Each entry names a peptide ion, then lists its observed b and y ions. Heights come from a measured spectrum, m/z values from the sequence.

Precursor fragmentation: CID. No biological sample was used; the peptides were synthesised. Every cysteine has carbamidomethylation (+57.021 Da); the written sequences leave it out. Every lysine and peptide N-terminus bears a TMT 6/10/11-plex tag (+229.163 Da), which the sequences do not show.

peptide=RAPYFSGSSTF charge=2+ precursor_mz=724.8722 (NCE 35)
Mz 267.1339 Int 80 <y2>
Mz 386.2713 Int 190 <b1>
Mz 432.7501 Int 110 <b5^2>
Mz 441.1980 Int 20 <y4>
Mz 457.3084 Int 110 <b2>
Mz 476.2661 Int 100 <b6^2>
Mz 498.2195 Int 10 <y5>
Mz 504.7769 Int 160 <b7^2>
Mz 548.2928 Int 290 <b8^2>
Mz 554.3612 Int 30 <b3>
Mz 585.2515 Int 50 <y6>
Mz 591.8089 Int 539 <b9^2>
Mz 642.3327 Int 999 <b10^2>
Mz 717.4245 Int 120 <b4>
Mz 732.3199 Int 20 <y7>
Mz 864.4929 Int 240 <b5>
Mz 951.5250 Int 110 <b6>
Mz 992.4360 Int 160 <y9>
Mz 1008.5464 Int 130 <b7>
Mz 1063.4731 Int 90 <y10>
Mz 1095.5785 Int 140 <b8>
Mz 1182.6105 Int 120 <b9>
Mz 1283.6582 Int 30 <b10>

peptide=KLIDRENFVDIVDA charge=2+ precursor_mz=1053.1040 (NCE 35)
Mz 587.4281 Int 40 <b1>
Mz 664.4086 Int 30 <b7^2>
Mz 700.5121 Int 20 <b2>
Mz 737.9427 Int 50 <b8^2>
Mz 778.3981 Int 10 <y7>
Mz 787.4769 Int 70 <b9^2>
Mz 813.5963 Int 20 <b3>
Mz 844.9904 Int 769 <b10^2>
Mz 892.4411 Int 30 <y8>
Mz 901.5325 Int 170 <b11^2>
Mz 928.6232 Int 260 <b4>
Mz 951.0667 Int 300 <b12^2>
Mz 1008.5801 Int 999 <b13^2>
Mz 1177.5848 Int 130 <y10>
Mz 1213.7668 Int 10 <b6>
Mz 1292.6117 Int 10 <y11>
Mz 1405.6958 Int 10 <y12>
Mz 1518.7799 Int 20 <y13>

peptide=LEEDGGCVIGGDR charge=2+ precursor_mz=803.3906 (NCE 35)
Mz 343.2543 Int 100 <b1>
Mz 404.1888 Int 50 <y4>
Mz 472.2969 Int 140 <b2>
Mz 517.2729 Int 40 <y5>
Mz 601.3395 Int 110 <b3>
Mz 616.3413 Int 30 <y6>
Mz 716.3664 Int 869 <b4>
Mz 773.3879 Int 50 <b5>
Mz 776.3719 Int 30 <y7>
Mz 830.4093 Int 30 <b6>
Mz 833.3934 Int 30 <y8>
Mz 890.4149 Int 999 <y9>
Mz 990.4400 Int 110 <b7>
Mz 1005.4418 Int 140 <y10>
Mz 1089.5084 Int 160 <b8>
Mz 1134.4844 Int 150 <y11>
Mz 1202.5924 Int 190 <b9>
Mz 1259.6139 Int 40 <b10>
Mz 1263.5270 Int 150 <y12>
Mz 1316.6354 Int 10 <b11>
Mz 1431.6624 Int 230 <b12>

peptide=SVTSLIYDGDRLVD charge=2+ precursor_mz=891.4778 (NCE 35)
Mz 317.2022 Int 30 <b1>
Mz 416.2707 Int 60 <b2>
Mz 502.2984 Int 210 <y4>
Mz 517.3184 Int 50 <b3>
Mz 589.8062 Int 30 <y10^2>
Mz 604.3503 Int 140 <b4>
Mz 617.3253 Int 20 <y5>
Mz 633.3223 Int 20 <y11^2>
Mz 674.3468 Int 999 <y6>
Mz 717.4344 Int 270 <b5>
Mz 718.8828 Int 240 <b11^2>
Mz 733.3803 Int 20 <y13^2>
Mz 775.4248 Int 480 <b12^2>
Mz 789.3737 Int 260 <y7>
Mz 824.9590 Int 779 <b13^2>
Mz 830.5185 Int 400 <b6>
Mz 952.4371 Int 120 <y8>
Mz 993.5818 Int 170 <b7>
Mz 1065.5211 Int 100 <y9>
Mz 1108.6088 Int 899 <b8>
Mz 1165.6302 Int 20 <b9>
Mz 1178.6052 Int 50 <y10>
Mz 1265.6372 Int 50 <y11>
Mz 1280.6571 Int 130 <b10>
Mz 1366.6849 Int 80 <y12>
Mz 1465.7533 Int 30 <y13>

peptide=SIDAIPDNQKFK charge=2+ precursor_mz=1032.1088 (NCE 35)
Mz 317.2022 Int 30 <b1>
Mz 376.2757 Int 40 <y1>
Mz 430.2863 Int 40 <b2>
Mz 523.3442 Int 40 <y2>
Mz 545.3132 Int 619 <b3>
Mz 616.3503 Int 480 <b4>
Mz 667.8953 Int 240 <y7^2>
Mz 724.4373 Int 30 <y8^2>
Mz 729.4344 Int 500 <b5>
Mz 759.9559 Int 240 <y9^2>
Mz 770.9404 Int 30 <b10^2>
Mz 817.4693 Int 30 <y10^2>
Mz 844.4746 Int 40 <b11^2>
Mz 874.0114 Int 40 <y11^2>
Mz 880.6021 Int 60 <y3>
Mz 941.5141 Int 240 <b7>
Mz 1008.6606 Int 30 <y4>
Mz 1055.5570 Int 10 <b8>
Mz 1122.7035 Int 400 <y5>
Mz 1183.6156 Int 10 <b9>
Mz 1237.7305 Int 30 <y6>
Mz 1334.7832 Int 999 <y7>
Mz 1447.8673 Int 50 <y8>
Mz 1518.9044 Int 220 <y9>
Mz 1540.8735 Int 20 <b10>
Mz 1633.9314 Int 40 <y10>
Mz 1687.9419 Int 20 <b11>
Mz 1747.0154 Int 10 <y11>

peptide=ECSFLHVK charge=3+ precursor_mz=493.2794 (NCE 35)
Mz 306.7052 Int 569 <y3^2>
Mz 359.2128 Int 40 <b1>
Mz 363.2472 Int 100 <y4^2>
Mz 376.2757 Int 829 <y1>
Mz 436.7814 Int 10 <y5^2>
Mz 475.3441 Int 999 <y2>
Mz 480.2974 Int 40 <y6^2>
Mz 502.2471 Int 500 <b6^2>
Mz 519.2435 Int 20 <b2>
Mz 551.7812 Int 270 <b7^2>
Mz 560.3127 Int 100 <y7^2>
Mz 606.2755 Int 130 <b3>
Mz 612.4031 Int 420 <y3>
Mz 725.4871 Int 60 <y4>
Mz 753.3439 Int 390 <b4>
Mz 866.4280 Int 769 <b5>
Mz 1003.4869 Int 10 <b6>

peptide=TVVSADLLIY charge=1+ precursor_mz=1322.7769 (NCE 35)
Mz 430.2863 Int 20 <b2>
Mz 529.3547 Int 50 <b3>
Mz 616.3867 Int 30 <b4>
Mz 687.4238 Int 50 <b5>
Mz 802.4508 Int 360 <b6>
Mz 915.5349 Int 390 <b7>
Mz 1028.6189 Int 889 <b8>
Mz 1141.7030 Int 999 <b9>

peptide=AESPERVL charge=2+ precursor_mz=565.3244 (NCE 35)
Mz 231.1703 Int 32 <y2>
Mz 301.2073 Int 113 <b1>
Mz 387.2714 Int 338 <y3>
Mz 430.2499 Int 451 <b2>
Mz 450.2429 Int 999 <b6^2>
Mz 499.7770 Int 500 <b7^2>
Mz 516.3140 Int 32 <y4>
Mz 517.2819 Int 500 <b3>
Mz 613.3668 Int 113 <y5>
Mz 614.3347 Int 48 <b4>
Mz 700.3988 Int 483 <y6>
Mz 743.3773 Int 483 <b5>
Mz 829.4414 Int 145 <y7>

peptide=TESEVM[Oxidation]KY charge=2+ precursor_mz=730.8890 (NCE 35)
Mz 331.2179 Int 229 <b1>
Mz 460.2605 Int 759 <b2>
Mz 501.2624 Int 12 <y6^2>
Mz 539.3391 Int 337 <y2>
Mz 547.2925 Int 229 <b3>
Mz 565.7837 Int 60 <y7^2>
Mz 640.3521 Int 626 <b7^2>
Mz 676.3351 Int 999 <b4>
Mz 686.3745 Int 241 <y3>
Mz 775.4035 Int 530 <b5>
Mz 785.4429 Int 301 <y4>
Mz 914.4855 Int 108 <y5>
Mz 922.4389 Int 169 <b6>
Mz 1001.5175 Int 505 <y6>
Mz 1130.5601 Int 193 <y7>

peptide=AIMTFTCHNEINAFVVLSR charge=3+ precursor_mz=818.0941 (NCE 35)
Mz 262.1510 Int 50 <y2>
Mz 287.1896 Int 20 <y5^2>
Mz 301.2073 Int 100 <b1>
Mz 360.7238 Int 10 <y6^2>
Mz 375.2350 Int 140 <y3>
Mz 396.2423 Int 20 <y7^2>
Mz 414.2914 Int 190 <b2>
Mz 474.3035 Int 290 <y4>
Mz 509.8058 Int 60 <y9^2>
Mz 545.3318 Int 160 <b3>
Mz 573.3719 Int 270 <y5>
Mz 574.3271 Int 120 <y10^2>
Mz 631.3486 Int 120 <y11^2>
Mz 646.3796 Int 290 <b4>
Mz 653.3177 Int 539 <b9^2>
Mz 699.8781 Int 140 <y12^2>
Mz 717.8390 Int 999 <b10^2>
Mz 720.4403 Int 360 <y6>
Mz 774.3810 Int 939 <b11^2>
Mz 779.8934 Int 130 <y13^2>
Mz 791.4774 Int 679 <y7>
Mz 793.4479 Int 519 <b5>
Mz 830.4172 Int 30 <y14^2>
Mz 831.4025 Int 380 <b12^2>
Mz 866.9211 Int 390 <b13^2>
Mz 894.4957 Int 320 <b6>
Mz 903.9514 Int 110 <y15^2>
Mz 905.5203 Int 909 <y8>
Mz 940.4553 Int 380 <b14^2>
Mz 954.4753 Int 100 <y16^2>
Mz 989.9894 Int 539 <b15^2>
Mz 1018.6044 Int 719 <y9>
Mz 1019.9955 Int 430 <y17^2>
Mz 1039.5237 Int 460 <b16^2>
Mz 1054.5262 Int 390 <b7>
Mz 1076.5375 Int 90 <y18^2>
Mz 1096.0657 Int 60 <b17^2>
Mz 1139.5817 Int 250 <b18^2>
Mz 1147.6470 Int 909 <y10>
Mz 1191.5852 Int 80 <b8>
Mz 1261.6899 Int 539 <y11>
Mz 1305.6282 Int 20 <b9>
Mz 1398.7488 Int 120 <y12>
Mz 1434.6708 Int 10 <b10>
Mz 1558.7794 Int 10 <y13>
Mz 1661.7977 Int 10 <b12>

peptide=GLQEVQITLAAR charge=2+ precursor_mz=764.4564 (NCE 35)
Mz 246.1561 Int 20 <y2>
Mz 287.1917 Int 150 <b1>
Mz 317.1932 Int 40 <y3>
Mz 400.2757 Int 250 <b2>
Mz 430.2773 Int 70 <y4>
Mz 500.7929 Int 80 <y9^2>
Mz 528.3343 Int 290 <b3>
Mz 531.3250 Int 180 <y5>
Mz 564.8222 Int 10 <y10^2>
Mz 621.3643 Int 10 <y11^2>
Mz 644.4090 Int 170 <y6>
Mz 657.3769 Int 999 <b4>
Mz 756.4453 Int 360 <b5>
Mz 772.4676 Int 190 <y7>
Mz 871.5359 Int 559 <y8>
Mz 884.5039 Int 639 <b6>
Mz 997.5880 Int 320 <b7>
Mz 1000.5786 Int 320 <y9>
Mz 1098.6356 Int 200 <b8>
Mz 1128.6372 Int 420 <y10>
Mz 1211.7197 Int 100 <b9>
Mz 1241.7212 Int 140 <y11>
Mz 1282.7568 Int 150 <b10>
Mz 1353.7939 Int 180 <b11>

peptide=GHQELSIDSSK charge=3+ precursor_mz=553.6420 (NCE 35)
Mz 276.6582 Int 71 <b3^2>
Mz 341.1795 Int 535 <b4^2>
Mz 376.2757 Int 606 <y1>
Mz 397.7216 Int 999 <b5^2>
Mz 424.2506 Int 178 <b2>
Mz 433.2451 Int 214 <y6^2>
Mz 441.2375 Int 856 <b6^2>
Mz 463.3078 Int 464 <y2>
Mz 489.7871 Int 250 <y7^2>
Mz 497.7796 Int 214 <b7^2>
Mz 550.3398 Int 71 <y3>
Mz 598.8091 Int 606 <b9^2>
Mz 618.3376 Int 71 <y9^2>
Mz 642.3251 Int 178 <b10^2>
Mz 665.3668 Int 963 <y4>
Mz 681.3517 Int 107 <b4>
Mz 778.4508 Int 178 <y5>
Mz 794.4358 Int 71 <b5>
Mz 865.4828 Int 178 <y6>
Mz 881.4678 Int 71 <b6>